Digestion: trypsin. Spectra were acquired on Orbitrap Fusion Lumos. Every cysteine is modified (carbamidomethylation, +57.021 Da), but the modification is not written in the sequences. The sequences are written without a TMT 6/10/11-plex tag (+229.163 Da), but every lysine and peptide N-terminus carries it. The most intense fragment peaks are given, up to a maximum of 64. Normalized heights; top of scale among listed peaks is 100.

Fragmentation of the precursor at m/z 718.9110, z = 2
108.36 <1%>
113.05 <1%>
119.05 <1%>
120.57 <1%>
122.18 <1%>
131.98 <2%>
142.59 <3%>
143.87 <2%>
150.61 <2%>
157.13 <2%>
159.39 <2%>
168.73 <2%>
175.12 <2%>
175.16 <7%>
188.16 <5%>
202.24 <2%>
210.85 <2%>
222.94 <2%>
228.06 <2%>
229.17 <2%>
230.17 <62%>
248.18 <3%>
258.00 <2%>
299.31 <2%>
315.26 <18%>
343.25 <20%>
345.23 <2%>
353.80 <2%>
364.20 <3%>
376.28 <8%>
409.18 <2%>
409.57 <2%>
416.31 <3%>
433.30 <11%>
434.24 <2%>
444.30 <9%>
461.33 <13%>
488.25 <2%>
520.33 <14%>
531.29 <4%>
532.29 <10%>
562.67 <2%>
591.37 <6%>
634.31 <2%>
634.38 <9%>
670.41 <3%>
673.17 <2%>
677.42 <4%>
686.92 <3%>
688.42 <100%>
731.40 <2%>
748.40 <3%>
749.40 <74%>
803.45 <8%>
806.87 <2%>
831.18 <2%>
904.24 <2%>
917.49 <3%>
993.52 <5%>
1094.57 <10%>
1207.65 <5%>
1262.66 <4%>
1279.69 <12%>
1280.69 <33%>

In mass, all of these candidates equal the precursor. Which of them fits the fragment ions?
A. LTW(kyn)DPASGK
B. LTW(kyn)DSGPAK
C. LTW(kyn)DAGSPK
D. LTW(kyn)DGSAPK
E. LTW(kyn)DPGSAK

A

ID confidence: 0.90
Matched peaks: 688.42 is y5, 749.40 is b4, 230.17 is intact tag, 343.25 is b1, 315.26 is a1, 520.33 is y3, 433.30 is y2, 1094.57 is y8, 444.30 is b2, 634.38 is b3, 376.28 is y1, 803.45 is y6, 591.37 is y4, 993.52 is y7, 917.49 is b6, 670.41 is y5-H2O, 416.31 is a2, 731.40 is b4-H2O, 488.25 is y7-H2O++